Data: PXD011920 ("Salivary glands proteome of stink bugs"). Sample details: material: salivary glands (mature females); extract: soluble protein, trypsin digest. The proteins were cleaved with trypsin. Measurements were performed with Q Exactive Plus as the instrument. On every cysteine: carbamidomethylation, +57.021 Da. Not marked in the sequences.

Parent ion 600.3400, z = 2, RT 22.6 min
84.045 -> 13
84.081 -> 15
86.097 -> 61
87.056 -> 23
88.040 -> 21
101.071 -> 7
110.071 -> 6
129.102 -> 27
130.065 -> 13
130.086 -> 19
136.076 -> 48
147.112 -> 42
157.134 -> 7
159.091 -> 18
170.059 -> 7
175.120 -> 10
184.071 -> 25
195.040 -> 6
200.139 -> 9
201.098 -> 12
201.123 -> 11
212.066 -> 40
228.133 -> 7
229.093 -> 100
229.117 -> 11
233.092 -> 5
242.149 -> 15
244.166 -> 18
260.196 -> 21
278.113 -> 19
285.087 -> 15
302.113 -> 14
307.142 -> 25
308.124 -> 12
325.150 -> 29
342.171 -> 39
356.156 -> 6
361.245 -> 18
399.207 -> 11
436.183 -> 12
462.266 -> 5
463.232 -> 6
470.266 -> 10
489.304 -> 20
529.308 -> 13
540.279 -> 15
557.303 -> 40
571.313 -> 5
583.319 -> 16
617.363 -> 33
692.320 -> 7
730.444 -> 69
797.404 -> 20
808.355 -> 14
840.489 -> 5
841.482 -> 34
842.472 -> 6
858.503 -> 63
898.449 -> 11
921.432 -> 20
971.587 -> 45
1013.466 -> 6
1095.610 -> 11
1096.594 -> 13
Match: NNLQLQQTIK (low); or NNIQLQQTIK (low)
Mass alone cannot separate the I and L versions.
Peak annotations, assuming the first:
  147.11 y1
  260.20 y2
  361.25 y3
  489.30 y4
  617.36 y5
  730.44 y6
  858.50 y7
  971.59 y8
  229.09 b2
  583.32 b5
  129.10 y1-H2O
  130.09 y1-NH3
  840.49 y7-H2O
  841.48 y7-NH3
  212.07 b2-NH3
  325.15 b3-NH3
  87.06 a1
  201.10 a2
  200.14 internal NL-CO
  228.13 internal NL
  242.15 internal LQ
  84.05 immonium Q-NH3
  84.08 immonium K-NH3
  86.10 immonium L/I
  101.07 immonium Q